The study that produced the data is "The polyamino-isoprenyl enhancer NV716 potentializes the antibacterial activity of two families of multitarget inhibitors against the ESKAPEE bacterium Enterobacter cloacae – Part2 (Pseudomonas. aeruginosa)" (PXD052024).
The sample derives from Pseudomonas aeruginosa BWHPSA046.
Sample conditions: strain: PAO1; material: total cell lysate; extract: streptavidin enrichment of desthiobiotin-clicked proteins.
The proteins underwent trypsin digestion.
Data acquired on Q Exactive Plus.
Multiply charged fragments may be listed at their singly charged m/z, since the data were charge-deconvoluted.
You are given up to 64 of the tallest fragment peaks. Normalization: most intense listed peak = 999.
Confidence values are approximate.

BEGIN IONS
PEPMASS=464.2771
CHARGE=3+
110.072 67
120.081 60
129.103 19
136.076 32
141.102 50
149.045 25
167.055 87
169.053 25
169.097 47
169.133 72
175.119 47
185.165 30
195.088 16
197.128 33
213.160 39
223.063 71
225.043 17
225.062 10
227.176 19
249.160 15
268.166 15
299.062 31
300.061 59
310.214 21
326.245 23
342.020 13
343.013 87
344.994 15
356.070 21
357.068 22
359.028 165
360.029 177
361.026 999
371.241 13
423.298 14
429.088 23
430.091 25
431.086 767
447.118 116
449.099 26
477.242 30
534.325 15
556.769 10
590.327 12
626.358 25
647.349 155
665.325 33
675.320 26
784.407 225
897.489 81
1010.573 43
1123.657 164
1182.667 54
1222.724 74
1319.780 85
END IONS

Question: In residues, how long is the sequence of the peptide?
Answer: 14 residues in total.

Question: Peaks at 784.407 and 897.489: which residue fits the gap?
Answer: Gap 113.082: leucine or isoleucine (L/I), residue mass 113.084.

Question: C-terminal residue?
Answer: It is arginine (R).

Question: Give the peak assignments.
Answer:
Imm-H	110.072
a2	141.102
b2	169.097
y1	175.119
b3	268.166
int PVL	310.214
int VLL	326.245
int PVLL	423.298
y5	477.242
y6	590.327
y7	647.349
y8	784.407
y9	897.489
y10	1010.573
y11	1123.657
y12	1222.724
y13	1319.780

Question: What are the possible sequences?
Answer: APVLLLHGLGSSAR
Assignment confidence: 99%

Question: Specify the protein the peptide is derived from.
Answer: Alpha/beta hydrolase (F7R07_09605, A0A643ENU2), residues 23 to 36; the same sequence is also encoded elsewhere (other genes: 9).